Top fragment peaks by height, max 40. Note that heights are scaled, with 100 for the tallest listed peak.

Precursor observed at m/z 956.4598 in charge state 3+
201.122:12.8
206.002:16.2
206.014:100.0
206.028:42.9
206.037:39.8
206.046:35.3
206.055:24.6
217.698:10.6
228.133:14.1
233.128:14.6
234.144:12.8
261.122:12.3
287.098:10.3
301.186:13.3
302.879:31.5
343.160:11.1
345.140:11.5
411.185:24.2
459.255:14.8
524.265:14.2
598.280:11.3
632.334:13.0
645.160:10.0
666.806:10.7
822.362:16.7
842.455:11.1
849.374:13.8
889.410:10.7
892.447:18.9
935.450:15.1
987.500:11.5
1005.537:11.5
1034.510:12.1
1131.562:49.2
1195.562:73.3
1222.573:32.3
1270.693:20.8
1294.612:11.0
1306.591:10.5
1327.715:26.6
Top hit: unassigned

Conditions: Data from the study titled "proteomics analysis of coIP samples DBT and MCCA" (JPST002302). Organism: Mus musculus. Digestion: trypsin. Precursors were fragmented using HCD; instrument: Q Exactive.